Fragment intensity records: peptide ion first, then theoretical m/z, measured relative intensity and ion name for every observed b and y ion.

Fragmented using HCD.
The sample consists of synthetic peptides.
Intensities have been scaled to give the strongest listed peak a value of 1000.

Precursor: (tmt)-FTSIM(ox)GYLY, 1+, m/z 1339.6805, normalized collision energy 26
377.239 / 120 b1,
478.286 / 140 b2,
565.318 / 210 b3,
662.285 / 20 y5,
678.402 / 550 b4,
825.438 / 350 b5,
882.459 / 170 b6,
963.449 / 30 y8,
1045.523 / 800 b7,
1158.607 / 1000 b8

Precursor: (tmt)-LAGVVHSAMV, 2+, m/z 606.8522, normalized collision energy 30
249.127 / 95 y2,
343.254 / 41 b1,
403.758 / 743 b6^2,
414.291 / 54 b2,
447.274 / 946 b7^2,
471.313 / 41 b3,
482.793 / 1000 b8^2,
544.255 / 108 y5,
548.313 / 419 b9^2,
570.381 / 257 b4,
669.450 / 757 b5,
806.509 / 108 b6

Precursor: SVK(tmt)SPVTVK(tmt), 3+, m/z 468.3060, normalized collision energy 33
187.108 / 100 b2,
272.686 / 80 b3^2,
316.202 / 30 b4^2,
364.729 / 110 b5^2,
376.276 / 570 y1,
386.760 / 80 y5^2,
414.263 / 50 b6^2,
430.276 / 10 y6^2,
464.787 / 40 b7^2,
475.344 / 380 y2,
544.366 / 280 b3,
576.392 / 1000 y3,
608.905 / 230 y7^2,
631.398 / 320 b4,
675.460 / 170 y4,
772.513 / 190 y5,
827.519 / 30 b6,
859.545 / 20 y6

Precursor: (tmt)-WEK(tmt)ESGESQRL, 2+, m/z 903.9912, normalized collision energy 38
288.203 / 180 y2,
416.250 / 690 b1,
503.294 / 830 y4,
545.292 / 630 b2,
588.327 / 160 b6^2,
631.849 / 580 y9^2,
632.336 / 240 y5,
652.848 / 270 b7^2,
689.358 / 280 y6,
696.370 / 390 y10^2,
760.393 / 370 b9^2,
776.390 / 950 y7,
838.444 / 1000 b10^2,
902.550 / 260 b3,
905.432 / 230 y8,
1031.593 / 420 b4,
1262.690 / 390 y9,
1304.689 / 410 b7,
1391.721 / 390 b8,
1519.779 / 190 b9

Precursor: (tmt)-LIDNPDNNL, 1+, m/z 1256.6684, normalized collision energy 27
343.254 / 160 b1,
360.188 / 10 y3,
456.338 / 290 b2,
571.365 / 1000 b3,
572.267 / 170 y5,
685.408 / 780 b4,
782.461 / 90 b5,
897.488 / 480 b6,
914.421 / 30 y8,
1011.531 / 180 b7,
1125.574 / 240 b8

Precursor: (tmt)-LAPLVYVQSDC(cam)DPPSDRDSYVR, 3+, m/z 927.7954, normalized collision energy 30
175.119 / 40 y1,
343.254 / 40 b1,
398.209 / 40 y6^2,
414.291 / 60 b2,
524.283 / 40 y4,
596.291 / 1000 y10^2,
624.428 / 20 b4,
723.497 / 50 b5,
733.820 / 30 y12^2,
886.560 / 30 b6,
985.628 / 30 b7,
1113.687 / 20 b8,
1129.552 / 20 b18^2,
1184.547 / 20 y20^2,
1191.575 / 40 y10,
1220.066 / 20 y21^2,
1315.746 / 30 b10,
1590.803 / 150 b12